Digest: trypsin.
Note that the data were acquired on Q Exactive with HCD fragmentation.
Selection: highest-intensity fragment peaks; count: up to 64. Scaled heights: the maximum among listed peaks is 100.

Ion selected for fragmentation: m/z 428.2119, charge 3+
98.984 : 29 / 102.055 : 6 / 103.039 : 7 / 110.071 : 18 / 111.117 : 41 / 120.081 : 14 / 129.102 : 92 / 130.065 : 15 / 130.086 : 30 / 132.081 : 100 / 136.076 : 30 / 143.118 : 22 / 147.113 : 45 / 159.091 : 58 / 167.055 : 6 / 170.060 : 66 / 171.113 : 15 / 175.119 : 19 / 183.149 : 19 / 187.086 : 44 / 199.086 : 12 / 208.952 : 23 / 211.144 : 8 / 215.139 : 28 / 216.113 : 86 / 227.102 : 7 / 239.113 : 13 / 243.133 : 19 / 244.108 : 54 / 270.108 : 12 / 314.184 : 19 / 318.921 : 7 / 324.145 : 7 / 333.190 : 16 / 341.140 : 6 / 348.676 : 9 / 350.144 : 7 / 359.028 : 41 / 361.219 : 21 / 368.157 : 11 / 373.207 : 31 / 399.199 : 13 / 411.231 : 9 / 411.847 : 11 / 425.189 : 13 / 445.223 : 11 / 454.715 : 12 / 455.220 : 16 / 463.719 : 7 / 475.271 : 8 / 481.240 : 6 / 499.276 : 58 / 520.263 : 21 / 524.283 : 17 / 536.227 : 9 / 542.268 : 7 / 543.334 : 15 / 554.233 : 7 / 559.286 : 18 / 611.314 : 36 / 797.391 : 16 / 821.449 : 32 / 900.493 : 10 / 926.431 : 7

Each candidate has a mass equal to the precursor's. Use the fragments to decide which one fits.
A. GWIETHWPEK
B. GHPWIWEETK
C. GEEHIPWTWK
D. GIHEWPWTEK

A, i.e. GWIETHWPEK. b and y ions that find a matching peak: 10 for A, 1 for B, 2 for C and 2 for D.

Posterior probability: 0.99
Fragment assignments: 147.11 (y1), 373.21 (y3), 559.29 (y4), 348.68 (y5^2+), 797.39 (y6), 399.20 (y6^2+), 926.43 (y7), 463.72 (y7^2+), 520.26 (y8^2+), 244.11 (b2), 129.10 (y1-H2O), 130.09 (y1-NH3), 454.72 (y7-H2O^2+), 216.11 (a2), 350.14 (ETH-H2O internal), 368.16 (ETH internal), 425.19 (THW internal), 481.24 (IETH internal), 554.23 (ETHW internal), 102.06 (imm. E), 110.07 (imm. H), 159.09 (imm. W)
Probably mixed in: WFKPISYSVR (3+), giving 175.12 (y1), 361.22 (y3), 524.28 (y4), 611.31 (y5), 821.45 (y7)